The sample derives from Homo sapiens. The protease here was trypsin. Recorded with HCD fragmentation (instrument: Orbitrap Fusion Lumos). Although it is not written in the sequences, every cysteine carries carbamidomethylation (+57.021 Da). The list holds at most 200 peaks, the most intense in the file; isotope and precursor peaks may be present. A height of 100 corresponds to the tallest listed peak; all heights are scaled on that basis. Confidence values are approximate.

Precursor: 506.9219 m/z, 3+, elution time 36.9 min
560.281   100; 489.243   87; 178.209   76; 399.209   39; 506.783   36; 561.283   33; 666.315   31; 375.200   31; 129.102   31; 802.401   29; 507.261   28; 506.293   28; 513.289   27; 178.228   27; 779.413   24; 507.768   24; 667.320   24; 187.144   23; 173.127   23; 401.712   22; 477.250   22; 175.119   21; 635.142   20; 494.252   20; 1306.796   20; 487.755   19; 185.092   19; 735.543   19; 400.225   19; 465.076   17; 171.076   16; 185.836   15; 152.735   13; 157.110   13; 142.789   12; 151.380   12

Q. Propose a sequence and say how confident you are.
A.
#1 ETISTANK[GG]ANAER (0.99)

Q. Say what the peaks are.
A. y_1-H2O (157.110), y_1 (175.119), y_3 (375.200), y_6++ (401.712), y_4 (489.243), y_8++ (494.252), y_5 (560.281), y_5 M+1 (561.283)

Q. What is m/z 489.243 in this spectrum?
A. m/z 489.243 is assigned as y_4, that is, the last 4 residues (NAER), charge 1+.